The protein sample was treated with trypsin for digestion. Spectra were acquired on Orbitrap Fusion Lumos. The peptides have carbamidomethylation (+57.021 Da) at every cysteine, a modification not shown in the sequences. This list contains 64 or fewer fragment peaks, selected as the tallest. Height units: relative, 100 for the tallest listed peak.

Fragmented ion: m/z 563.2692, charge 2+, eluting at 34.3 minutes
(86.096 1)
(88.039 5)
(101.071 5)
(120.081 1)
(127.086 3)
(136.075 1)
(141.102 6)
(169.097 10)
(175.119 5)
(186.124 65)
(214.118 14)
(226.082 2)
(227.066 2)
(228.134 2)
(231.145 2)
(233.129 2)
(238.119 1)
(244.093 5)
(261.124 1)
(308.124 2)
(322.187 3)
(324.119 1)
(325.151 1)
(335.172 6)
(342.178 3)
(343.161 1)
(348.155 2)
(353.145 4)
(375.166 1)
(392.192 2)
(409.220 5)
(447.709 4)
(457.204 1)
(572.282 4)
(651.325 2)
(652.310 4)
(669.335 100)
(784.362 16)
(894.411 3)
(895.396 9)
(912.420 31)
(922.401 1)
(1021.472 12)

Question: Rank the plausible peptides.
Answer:
- NVQDPYSFR (very high, 99%)

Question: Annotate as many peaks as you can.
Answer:
88.04  imm. D
101.07  imm. Q
120.08  imm. F
136.08  imm. Y
175.12  y1
186.12  a2
214.12  b2
228.13  VQ internal
233.13  PY-28 internal
244.09  QD internal
261.12  PY internal
322.19  y2
325.15  b3-17
335.17  y5(2+)
342.18  b3
343.16  VQD internal
348.16  PYS internal
392.19  y3-17
409.22  y3
447.71  y7-18(2+)
457.20  b4
572.28  y4
651.33  y5-18
652.31  y5-17
669.34  y5
784.36  y6
894.41  y7-18
895.40  y7-17
912.42  y7

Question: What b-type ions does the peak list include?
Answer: b2, b3 and b4.

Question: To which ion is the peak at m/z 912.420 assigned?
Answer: The peak at m/z 912.420 belongs to y7, i.e. the last 7 residues (QDPYSFR), charge 1+.

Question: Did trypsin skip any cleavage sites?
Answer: Zero missed sites.